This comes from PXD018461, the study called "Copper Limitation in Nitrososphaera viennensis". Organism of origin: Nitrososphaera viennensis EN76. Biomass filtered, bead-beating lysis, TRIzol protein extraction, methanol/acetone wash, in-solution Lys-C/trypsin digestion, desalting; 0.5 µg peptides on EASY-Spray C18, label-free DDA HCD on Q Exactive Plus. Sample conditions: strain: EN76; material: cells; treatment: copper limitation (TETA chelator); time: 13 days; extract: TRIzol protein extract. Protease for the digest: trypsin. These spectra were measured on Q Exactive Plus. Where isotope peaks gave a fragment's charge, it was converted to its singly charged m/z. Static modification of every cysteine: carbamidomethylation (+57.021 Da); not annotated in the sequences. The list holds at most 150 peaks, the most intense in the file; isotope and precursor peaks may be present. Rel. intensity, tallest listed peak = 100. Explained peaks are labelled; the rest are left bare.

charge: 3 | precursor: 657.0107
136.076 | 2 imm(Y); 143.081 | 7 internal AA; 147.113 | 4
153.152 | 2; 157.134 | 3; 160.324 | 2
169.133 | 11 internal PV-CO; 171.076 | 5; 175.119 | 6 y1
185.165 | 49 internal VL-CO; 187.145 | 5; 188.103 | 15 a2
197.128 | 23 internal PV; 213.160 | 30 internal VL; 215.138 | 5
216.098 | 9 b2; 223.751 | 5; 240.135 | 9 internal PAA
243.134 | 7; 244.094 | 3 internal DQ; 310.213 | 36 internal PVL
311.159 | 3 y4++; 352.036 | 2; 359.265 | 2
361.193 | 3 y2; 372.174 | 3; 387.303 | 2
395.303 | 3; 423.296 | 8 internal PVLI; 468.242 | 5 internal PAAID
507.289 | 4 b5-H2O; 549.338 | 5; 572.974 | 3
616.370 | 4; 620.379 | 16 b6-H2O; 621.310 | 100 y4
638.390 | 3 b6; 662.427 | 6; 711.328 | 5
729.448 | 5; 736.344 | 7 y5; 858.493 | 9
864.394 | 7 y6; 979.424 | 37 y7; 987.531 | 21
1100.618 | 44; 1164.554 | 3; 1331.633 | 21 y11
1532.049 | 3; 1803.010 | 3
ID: NTPVLIPAAIDQDPYWR
Probability: 0.99
Elemental formula: C91H137N23O26 | Precursor mass error: -0.1 ppm | Intensity explained: 72% | Species: Nitrososphaera viennensis | Order taken from the database: N1-T2, P3-I6, P7-I10, P14-Y15